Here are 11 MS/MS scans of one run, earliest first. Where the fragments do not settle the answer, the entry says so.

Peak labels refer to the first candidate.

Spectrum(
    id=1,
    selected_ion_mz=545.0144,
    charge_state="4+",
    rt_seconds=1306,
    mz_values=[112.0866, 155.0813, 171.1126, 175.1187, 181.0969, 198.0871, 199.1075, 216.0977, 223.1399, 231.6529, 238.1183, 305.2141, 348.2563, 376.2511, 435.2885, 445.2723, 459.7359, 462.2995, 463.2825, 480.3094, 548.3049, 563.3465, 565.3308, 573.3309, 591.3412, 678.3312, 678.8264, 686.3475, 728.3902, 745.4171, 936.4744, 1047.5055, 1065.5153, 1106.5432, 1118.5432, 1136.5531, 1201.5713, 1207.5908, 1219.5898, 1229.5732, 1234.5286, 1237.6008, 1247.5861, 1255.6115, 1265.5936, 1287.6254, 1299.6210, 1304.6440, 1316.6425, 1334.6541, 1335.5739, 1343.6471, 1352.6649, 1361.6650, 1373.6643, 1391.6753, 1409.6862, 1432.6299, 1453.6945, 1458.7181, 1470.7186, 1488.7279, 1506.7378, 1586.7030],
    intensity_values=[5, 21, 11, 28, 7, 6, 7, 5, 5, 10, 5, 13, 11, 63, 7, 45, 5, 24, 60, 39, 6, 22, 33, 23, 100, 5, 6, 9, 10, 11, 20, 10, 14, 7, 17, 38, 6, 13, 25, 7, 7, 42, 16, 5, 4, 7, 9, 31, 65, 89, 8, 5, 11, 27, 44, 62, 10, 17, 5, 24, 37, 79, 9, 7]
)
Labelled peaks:
112.0866,imm(R-NH3)
155.0813,internal PG
171.1126,internal PT-CO
175.1187,y1
181.0969,internal PT-H2O
198.0871,internal SQ-H2O
199.1075,internal PT
216.0977,internal SQ
305.2141,cleaved tag
348.2563,a1
376.2511,b1
435.2885,a2
445.2723,b2-H2O
463.2825,b2
548.3049,y4-NH3
563.3465,a3
565.3308,y4
573.3309,b3-H2O
591.3412,b3
728.3902,b5-NH3
745.4171,b5
936.4744,y8-H3PO4
1065.5153,y9-H3PO4
1136.5531,y10-H3PO4
1234.5286,y10
1237.6008,y11-H3PO4
1334.6541,y12-H3PO4
1335.5739,y11
1391.6753,y13-H3PO4
1432.6299,y12
1488.7279,y14-H3PO4
1586.7030,y14
Candidate: [TMTpro]-ASQPGPTAESQSS[Phospho]PHRR
Reliability: 55%
Runners-up: [TMTpro]-ASQPGPTAES[Phospho]QSSPHRR (20%); [TMTpro]-ASQPGPTAESQS[Phospho]SPHRR (20%)
The peaks do not settle the modification site.
Precursor neutral mass: 2176.028 Da

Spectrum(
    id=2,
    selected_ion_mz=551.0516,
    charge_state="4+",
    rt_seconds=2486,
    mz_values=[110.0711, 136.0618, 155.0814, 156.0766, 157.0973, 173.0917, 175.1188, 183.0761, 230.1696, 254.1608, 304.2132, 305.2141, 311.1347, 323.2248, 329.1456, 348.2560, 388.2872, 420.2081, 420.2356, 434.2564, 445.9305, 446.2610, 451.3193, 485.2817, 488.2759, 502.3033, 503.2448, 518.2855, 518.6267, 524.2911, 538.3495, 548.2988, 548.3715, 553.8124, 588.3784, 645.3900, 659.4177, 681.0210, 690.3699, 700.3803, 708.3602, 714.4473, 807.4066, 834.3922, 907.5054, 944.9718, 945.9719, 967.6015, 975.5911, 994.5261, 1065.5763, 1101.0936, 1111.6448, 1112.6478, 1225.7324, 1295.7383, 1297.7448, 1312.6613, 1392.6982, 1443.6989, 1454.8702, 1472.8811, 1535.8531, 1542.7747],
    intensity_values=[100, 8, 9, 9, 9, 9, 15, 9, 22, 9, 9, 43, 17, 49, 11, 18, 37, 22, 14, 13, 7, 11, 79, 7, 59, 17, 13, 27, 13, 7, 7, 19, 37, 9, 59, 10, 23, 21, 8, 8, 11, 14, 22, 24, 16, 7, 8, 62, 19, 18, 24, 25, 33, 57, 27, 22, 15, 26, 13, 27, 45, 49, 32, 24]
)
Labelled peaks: -
Candidate: unknown
Precursor neutral mass: 2200.177 Da

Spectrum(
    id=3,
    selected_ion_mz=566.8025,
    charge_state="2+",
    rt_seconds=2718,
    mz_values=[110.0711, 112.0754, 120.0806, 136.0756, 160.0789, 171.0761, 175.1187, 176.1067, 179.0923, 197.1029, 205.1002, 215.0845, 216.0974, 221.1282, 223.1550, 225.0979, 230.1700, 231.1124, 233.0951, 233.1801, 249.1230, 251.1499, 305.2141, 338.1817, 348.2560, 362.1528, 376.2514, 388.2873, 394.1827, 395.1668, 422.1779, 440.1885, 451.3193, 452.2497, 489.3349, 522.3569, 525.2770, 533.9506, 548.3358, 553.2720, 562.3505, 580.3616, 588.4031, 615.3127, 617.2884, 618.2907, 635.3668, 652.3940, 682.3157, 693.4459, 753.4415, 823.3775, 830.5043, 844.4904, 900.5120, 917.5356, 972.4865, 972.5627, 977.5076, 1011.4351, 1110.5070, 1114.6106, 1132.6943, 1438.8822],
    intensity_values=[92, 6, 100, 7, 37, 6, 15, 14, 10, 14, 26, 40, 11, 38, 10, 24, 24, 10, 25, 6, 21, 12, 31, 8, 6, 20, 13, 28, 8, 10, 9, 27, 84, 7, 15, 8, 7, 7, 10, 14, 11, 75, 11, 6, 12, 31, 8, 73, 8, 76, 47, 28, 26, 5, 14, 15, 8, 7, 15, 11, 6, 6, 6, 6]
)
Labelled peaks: -
Candidate: none found
Precursor neutral mass: 1131.590 Da

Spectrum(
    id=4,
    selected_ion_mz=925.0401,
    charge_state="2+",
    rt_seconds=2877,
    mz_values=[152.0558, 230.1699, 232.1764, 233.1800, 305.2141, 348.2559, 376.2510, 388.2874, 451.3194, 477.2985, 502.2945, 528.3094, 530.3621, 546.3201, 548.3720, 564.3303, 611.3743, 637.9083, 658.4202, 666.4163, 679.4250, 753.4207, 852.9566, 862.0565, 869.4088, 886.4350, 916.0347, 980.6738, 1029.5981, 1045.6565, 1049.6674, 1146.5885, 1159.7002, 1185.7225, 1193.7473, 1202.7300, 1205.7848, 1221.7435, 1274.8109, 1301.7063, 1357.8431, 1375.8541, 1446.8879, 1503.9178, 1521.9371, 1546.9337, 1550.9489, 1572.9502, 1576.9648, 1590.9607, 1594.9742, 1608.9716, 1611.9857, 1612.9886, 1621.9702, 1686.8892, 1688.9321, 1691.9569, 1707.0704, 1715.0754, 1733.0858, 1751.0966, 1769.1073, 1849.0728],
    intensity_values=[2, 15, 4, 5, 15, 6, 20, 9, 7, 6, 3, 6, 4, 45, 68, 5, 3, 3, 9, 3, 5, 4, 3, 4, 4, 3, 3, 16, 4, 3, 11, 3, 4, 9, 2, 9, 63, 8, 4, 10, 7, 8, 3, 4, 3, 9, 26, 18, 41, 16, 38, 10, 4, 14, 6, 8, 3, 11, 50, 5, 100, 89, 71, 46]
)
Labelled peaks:
305.2141,cleaved tag
348.2559,a1
376.2510,b1
451.3194,y1
477.2985,b2
530.3621,y2-H2O
546.3201,b3-H3PO4
548.3720,y2
637.9083,y6-H3PO4 2+
658.4202,internal PQK[TMTpro]
869.4088,b5
916.0347,prec-H2O 2+
980.6738,y3
1205.7848,y5
1274.8109,y6-H3PO4
1301.7063,b6
1375.8541,y7-H3PO4
1849.0728,prec
Candidate: [TMTpro]-ATS[Phospho]PQK[TMTpro]PK[TMTpro]
Reliability: 99%
Theoretical neutral mass: 1848.0692 Da
Share of listed intensity explained: 34%
Bonds covered: 6 of 7
Precursor neutral mass: 1848.066 Da
Residues the ladder does not order: P4-Q5

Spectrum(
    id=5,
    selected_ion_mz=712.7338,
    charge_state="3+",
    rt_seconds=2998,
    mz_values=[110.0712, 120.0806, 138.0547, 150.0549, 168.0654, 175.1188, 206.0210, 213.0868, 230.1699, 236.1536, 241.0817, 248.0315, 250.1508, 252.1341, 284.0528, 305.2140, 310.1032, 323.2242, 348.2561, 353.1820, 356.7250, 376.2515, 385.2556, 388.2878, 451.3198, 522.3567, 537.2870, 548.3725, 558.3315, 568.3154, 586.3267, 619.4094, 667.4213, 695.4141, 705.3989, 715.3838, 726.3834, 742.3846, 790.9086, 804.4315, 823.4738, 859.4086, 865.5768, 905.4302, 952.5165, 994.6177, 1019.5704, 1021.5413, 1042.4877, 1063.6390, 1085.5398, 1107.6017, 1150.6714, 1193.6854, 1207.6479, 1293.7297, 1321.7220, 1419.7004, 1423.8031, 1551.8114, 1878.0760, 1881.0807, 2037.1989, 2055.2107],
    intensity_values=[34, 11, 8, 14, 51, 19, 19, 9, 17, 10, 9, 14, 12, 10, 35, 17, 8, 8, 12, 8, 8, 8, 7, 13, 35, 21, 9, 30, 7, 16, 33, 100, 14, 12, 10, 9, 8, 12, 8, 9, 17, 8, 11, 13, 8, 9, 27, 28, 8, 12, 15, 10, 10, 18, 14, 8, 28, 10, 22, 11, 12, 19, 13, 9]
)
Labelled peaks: -
Candidate: no peptide assigned
Precursor neutral mass: 2135.180 Da

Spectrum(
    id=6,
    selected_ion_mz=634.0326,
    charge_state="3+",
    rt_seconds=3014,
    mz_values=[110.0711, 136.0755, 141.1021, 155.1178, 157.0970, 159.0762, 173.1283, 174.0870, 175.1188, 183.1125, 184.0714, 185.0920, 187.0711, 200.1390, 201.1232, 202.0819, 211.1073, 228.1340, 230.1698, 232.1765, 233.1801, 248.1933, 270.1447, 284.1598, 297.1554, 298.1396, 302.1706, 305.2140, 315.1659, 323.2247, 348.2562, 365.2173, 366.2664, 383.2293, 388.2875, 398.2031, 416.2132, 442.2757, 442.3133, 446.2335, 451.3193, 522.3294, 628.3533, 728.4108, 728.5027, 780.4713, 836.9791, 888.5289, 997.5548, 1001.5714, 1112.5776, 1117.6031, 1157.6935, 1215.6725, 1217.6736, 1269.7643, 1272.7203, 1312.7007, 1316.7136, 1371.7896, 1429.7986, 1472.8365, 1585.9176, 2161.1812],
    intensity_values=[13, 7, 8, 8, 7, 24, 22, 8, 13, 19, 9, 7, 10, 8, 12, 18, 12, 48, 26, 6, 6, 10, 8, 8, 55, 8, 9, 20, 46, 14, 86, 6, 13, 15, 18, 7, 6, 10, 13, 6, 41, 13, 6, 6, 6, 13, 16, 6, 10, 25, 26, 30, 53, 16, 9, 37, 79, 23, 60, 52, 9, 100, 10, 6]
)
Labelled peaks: -
Candidate: unidentified
Precursor neutral mass: 1899.076 Da

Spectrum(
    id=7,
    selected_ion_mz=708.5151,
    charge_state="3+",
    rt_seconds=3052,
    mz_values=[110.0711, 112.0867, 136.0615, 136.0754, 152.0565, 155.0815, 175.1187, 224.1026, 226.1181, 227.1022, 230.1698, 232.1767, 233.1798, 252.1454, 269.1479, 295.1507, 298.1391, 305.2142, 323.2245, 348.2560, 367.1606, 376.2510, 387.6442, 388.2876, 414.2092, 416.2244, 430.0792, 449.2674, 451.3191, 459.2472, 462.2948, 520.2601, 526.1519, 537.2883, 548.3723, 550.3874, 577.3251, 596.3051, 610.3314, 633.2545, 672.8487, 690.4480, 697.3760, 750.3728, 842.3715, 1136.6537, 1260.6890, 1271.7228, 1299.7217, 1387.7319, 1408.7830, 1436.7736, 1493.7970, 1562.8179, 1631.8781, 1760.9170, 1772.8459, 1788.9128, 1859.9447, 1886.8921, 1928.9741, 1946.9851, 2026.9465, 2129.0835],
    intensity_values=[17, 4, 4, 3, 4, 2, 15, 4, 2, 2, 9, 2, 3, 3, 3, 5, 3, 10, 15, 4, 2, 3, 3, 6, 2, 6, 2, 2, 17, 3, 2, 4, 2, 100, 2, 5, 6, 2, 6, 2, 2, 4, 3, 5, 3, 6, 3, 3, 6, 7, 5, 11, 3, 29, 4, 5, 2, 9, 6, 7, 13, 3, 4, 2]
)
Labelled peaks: -
Candidate: no confident match
Precursor neutral mass: 2122.523 Da

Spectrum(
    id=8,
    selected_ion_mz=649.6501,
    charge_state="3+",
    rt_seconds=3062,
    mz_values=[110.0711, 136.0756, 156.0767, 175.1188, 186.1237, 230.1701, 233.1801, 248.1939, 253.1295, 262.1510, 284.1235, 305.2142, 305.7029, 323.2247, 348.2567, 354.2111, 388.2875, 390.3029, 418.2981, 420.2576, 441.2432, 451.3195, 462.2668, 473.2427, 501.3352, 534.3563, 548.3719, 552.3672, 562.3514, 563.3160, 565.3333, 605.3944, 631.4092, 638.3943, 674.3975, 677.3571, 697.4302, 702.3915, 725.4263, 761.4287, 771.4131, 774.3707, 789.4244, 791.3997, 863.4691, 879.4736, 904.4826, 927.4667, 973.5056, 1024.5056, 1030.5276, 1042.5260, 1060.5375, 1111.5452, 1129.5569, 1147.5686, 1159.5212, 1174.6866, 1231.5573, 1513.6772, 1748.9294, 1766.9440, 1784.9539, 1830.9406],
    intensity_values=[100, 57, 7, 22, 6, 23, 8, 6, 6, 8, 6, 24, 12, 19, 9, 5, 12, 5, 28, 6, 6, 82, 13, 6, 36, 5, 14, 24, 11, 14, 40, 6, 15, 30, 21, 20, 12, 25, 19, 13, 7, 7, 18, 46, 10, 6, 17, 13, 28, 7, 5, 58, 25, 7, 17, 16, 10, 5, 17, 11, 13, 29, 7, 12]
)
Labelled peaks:
110.0711,imm(H)
175.1188,y1
262.1510,y2
305.2142,cleaved tag
390.3029,a1
418.2981,b1
462.2668,y4
473.2427,b6-H3PO4 2+
501.3352,b2-CH4SO
563.3160,y5
565.3333,b2
638.3943,b3-CH4SO
674.3975,a3
677.3571,y6
702.3915,b3
725.4263,b4-CH4SO
761.4287,a4
771.4131,b4-H2O
774.3707,y7-NH3
789.4244,b4
791.3997,y7
904.4826,y8
973.5056,y9-H3PO4
1060.5375,y10-H3PO4
1147.5686,y11-H3PO4
Candidate: [TMTpro]-LM[Oxidation]HSSS[Phospho]LNNTSISR
Reliability: 90%
Runners-up: [TMTpro]-LM[Oxidation]HSS[Phospho]SLNNTSISR (10%)
The peaks do not settle the modification site.
Theoretical neutral mass: 1945.9253 Da
Share of listed intensity explained: 50%
Bonds covered: 11 of 13
Precursor neutral mass: 1945.928 Da
Residues the ladder does not order: S5-S6, S11-I12

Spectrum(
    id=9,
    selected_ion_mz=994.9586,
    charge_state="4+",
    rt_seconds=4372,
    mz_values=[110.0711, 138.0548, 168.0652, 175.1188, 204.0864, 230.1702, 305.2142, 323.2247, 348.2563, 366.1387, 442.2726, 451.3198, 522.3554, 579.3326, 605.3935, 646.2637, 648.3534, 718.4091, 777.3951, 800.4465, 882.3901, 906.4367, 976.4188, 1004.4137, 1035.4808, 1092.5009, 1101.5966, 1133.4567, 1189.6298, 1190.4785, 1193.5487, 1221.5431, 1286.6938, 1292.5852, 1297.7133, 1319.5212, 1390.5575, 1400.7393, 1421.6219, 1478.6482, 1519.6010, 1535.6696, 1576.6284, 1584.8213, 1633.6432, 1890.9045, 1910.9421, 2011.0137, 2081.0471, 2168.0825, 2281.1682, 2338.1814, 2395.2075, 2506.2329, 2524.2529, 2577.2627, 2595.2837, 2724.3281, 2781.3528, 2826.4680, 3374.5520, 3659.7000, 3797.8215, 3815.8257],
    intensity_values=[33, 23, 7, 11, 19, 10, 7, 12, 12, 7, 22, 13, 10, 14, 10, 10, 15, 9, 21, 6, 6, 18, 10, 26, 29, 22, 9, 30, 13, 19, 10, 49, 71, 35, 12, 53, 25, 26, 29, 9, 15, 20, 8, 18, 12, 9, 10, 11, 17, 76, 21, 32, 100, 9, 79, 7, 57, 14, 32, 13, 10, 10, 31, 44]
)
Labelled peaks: -
Candidate: unknown
Precursor neutral mass: 3975.805 Da

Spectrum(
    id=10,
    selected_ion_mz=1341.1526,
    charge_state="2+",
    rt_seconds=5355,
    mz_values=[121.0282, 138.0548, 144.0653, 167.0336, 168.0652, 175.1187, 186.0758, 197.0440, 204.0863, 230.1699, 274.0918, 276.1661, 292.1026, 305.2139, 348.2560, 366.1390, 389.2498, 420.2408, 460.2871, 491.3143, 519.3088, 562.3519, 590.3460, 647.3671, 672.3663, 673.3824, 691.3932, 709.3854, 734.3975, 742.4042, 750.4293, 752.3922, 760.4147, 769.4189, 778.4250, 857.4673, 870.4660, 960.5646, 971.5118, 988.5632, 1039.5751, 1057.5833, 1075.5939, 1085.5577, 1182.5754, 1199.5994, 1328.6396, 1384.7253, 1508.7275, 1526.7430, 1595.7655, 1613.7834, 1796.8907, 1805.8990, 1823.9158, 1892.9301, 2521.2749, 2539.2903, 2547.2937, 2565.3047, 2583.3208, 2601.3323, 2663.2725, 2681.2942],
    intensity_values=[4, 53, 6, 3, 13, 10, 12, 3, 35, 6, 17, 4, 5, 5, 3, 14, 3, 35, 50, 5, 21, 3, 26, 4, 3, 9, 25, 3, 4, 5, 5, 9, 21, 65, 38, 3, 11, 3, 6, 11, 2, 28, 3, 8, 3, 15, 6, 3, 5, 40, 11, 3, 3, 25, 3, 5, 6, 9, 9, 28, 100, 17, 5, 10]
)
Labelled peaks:
175.1187,y1
276.1661,y2
305.2139,cleaved tag
389.2498,y3
420.2408,b1
460.2871,y4
491.3143,a2
519.3088,b2
562.3519,a3
590.3460,b3
672.3663,y6
673.3824,b4-H2O
691.3932,b4
750.4293,a5
752.3922,y7-NH3
760.4147,b5-H2O
769.4189,y7
778.4250,b5
857.4673,b6-H2O
870.4660,y8
960.5646,a7
971.5118,y9
988.5632,b7
1057.5833,b8-H3PO4
1085.5577,y10
1182.5754,y11-NH3
1199.5994,y11
1328.6396,y12
1384.7253,b11-H3PO4
1508.7275,y14-H2O
1526.7430,y14
1595.7655,y15-H3PO4
1805.8990,y17-H3PO4
1892.9301,y18-H3PO4
2681.2942,prec
Candidate: [TMTpro]-DVATSPIS[Phospho]PTENNTTPPDALTR
Reliability: 98%
Theoretical neutral mass: 2680.2918 Da
Share of listed intensity explained: 58%
Bonds covered: 18 of 21
Precursor neutral mass: 2680.291 Da
Residues the ladder does not order: P6-I7, P9-T10, P17-D18

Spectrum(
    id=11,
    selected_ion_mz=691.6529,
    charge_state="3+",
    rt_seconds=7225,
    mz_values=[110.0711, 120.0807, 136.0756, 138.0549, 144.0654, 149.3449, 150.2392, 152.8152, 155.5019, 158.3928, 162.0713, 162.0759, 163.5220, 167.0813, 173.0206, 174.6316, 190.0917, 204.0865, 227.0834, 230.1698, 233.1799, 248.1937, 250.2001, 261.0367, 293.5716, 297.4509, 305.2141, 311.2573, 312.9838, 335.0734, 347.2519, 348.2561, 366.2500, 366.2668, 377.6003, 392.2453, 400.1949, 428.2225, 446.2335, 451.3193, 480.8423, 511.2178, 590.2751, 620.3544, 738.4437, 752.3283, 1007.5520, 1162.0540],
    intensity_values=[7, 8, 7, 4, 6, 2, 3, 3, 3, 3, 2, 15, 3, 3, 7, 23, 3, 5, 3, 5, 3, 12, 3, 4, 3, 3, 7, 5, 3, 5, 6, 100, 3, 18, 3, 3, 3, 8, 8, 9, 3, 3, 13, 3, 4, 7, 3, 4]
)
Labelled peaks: -
Candidate: unassigned
Precursor neutral mass: 2071.937 Da

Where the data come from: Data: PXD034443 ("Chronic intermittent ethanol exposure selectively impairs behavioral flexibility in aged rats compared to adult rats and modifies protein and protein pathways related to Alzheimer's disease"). Sampled organism(s): Rattus norvegicus. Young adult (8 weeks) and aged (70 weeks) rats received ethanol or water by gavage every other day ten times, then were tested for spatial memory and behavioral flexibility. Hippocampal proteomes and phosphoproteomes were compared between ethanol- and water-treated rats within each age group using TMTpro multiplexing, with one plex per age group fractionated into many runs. Sample details: material: hippocampus; time: aged (70 weeks old at start); extract: phosphopeptide enrichment; tmt mix: ethanol gavage and water gavage rats; fraction: 4. The enzyme used for digestion was trypsin. The peptides were measured on Q Exactive HF.